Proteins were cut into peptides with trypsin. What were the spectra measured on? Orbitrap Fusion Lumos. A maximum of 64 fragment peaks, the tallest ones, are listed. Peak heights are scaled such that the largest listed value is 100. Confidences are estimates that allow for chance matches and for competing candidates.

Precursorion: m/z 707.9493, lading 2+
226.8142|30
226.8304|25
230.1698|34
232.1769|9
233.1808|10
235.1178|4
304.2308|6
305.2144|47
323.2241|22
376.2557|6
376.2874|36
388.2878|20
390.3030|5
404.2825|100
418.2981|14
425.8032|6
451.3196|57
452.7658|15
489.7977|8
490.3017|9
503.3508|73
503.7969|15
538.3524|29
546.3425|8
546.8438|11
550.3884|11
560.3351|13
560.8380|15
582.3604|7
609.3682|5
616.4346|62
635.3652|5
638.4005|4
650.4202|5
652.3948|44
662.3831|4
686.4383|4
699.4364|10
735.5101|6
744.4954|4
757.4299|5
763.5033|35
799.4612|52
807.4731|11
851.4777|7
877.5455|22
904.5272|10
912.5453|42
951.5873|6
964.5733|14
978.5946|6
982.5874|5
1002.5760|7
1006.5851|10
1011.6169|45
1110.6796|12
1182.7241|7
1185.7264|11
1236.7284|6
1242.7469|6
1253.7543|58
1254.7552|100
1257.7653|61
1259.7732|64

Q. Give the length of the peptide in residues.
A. 7 amino acid residues.

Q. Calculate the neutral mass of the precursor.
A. 1413.884 Da; that is (m/z − 1.00728) times 2.

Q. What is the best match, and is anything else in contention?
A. (+304.21)-VVLFNSK(+304.21)
Reliability: 99%
Other possibilities: -

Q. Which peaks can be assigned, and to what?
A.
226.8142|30 [none]
226.8304|25 [none]
230.1698|34 [none]
232.1769|9 [none]
233.1808|10 [none]
235.1178|4 [none]
304.2308|6 [none]
305.2144|47 [tag ion]
323.2241|22 [none]
376.2557|6 [none]
376.2874|36 [a1]
388.2878|20 [none]
390.3030|5 [none]
404.2825|100 [b1]
418.2981|14 [none]
425.8032|6 [none]
451.3196|57 [y1]
452.7658|15 [none]
489.7977|8 [none]
490.3017|9 [none]
503.3508|73 [b2]
503.7969|15 [none]
538.3524|29 [y2]
546.3425|8 [none]
546.8438|11 [none]
550.3884|11 [none]
560.3351|13 [none]
560.8380|15 [none]
582.3604|7 [none]
609.3682|5 [none]
616.4346|62 [b3]
635.3652|5 [y3-NH3]
638.4005|4 [none]
650.4202|5 [none]
652.3948|44 [y3]
662.3831|4 [none]
686.4383|4 [none]
699.4364|10 [parent-NH3^2+]
735.5101|6 [a4]
744.4954|4 [none]
757.4299|5 [none]
763.5033|35 [b4]
799.4612|52 [y4]
807.4731|11 [none]
851.4777|7 [none]
877.5455|22 [b5]
904.5272|10 [none]
912.5453|42 [y5]
951.5873|6 [none]
964.5733|14 [b6]
978.5946|6 [none]
982.5874|5 [none]
1002.5760|7 [none]
1006.5851|10 [none]
1011.6169|45 [y6]
1110.6796|12 [none]
1182.7241|7 [none]
1185.7264|11 [none]
1236.7284|6 [none]
1242.7469|6 [none]
1253.7543|58 [none]
1254.7552|100 [none]
1257.7653|61 [none]
1259.7732|64 [none]